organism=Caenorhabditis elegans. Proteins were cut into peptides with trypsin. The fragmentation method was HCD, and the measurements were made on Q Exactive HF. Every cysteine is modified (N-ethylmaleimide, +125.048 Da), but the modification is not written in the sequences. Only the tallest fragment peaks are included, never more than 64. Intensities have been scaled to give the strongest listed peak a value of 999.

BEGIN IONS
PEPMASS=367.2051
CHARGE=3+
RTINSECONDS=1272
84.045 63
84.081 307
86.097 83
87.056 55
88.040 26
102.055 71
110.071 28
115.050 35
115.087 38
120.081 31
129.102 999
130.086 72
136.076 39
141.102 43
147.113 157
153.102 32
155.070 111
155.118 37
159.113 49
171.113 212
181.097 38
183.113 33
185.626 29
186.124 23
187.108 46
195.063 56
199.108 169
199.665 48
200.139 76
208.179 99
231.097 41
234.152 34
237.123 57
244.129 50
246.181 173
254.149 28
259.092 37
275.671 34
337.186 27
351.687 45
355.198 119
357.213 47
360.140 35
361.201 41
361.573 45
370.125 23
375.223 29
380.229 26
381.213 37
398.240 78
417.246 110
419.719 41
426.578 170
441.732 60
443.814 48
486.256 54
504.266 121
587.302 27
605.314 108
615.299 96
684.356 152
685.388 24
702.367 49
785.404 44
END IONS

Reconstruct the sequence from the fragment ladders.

The precursor ion (m/z 367.2051, charge 3+) has a neutral mass of 1098.593 Da.

y ladder, starting at 19.018 for water plus a proton, read from the C-terminus:
y1 147.113: +128.095 = K
y2 246.181: +99.068 = V
y3 375.223: +129.042 = E
y4 504.266: +129.043 = E
y5 605.314: +101.048 = T
y6 702.367: +97.053 = P
Intact peptide (MH+) less the final y ion: 397.23 = an open gap

b ladder from the N-terminus, baseline proton = 1.007:
b2 200.139: +199.132 = a gap (could be A + K, in either order)
b4 398.240: +198.101 = a gap (could be P + T, in either order)

So far the sequence reads (199.132 Da)(198.101 Da)PTEEVK, with masses in place of the unread parts.

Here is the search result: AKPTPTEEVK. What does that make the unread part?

Gap 199.132 -> AK (199.132)
Gap 198.101 -> PT (198.100)
Its calculated mass is 1098.592 Da, and the precursor gives 1098.593.

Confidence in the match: 99%
Ions assigned: 84.045 imm. E-H2O, 84.081 imm. K-NH3, 102.055 imm. E, 129.102 y(1)-H2O, 130.086 y(1)-NH3, 147.113 y(1), 183.113 b(2)-NH3, 200.139 b(2), 246.181 y(2), 351.687 y(6)^2+, 357.213 y(3)-H2O, 360.140 int. TEE, 361.201 p-H2O^3+, 375.223 y(3), 380.229 b(4)-H2O, 381.213 b(4)-NH3, 398.240 b(4), 441.732 y(8)-H2O^2+, 486.256 y(4)-H2O, 504.266 y(4), 587.302 y(5)-H2O, 605.314 y(5), 684.356 y(6)-H2O, 702.367 y(6), 785.404 y(7)-H2O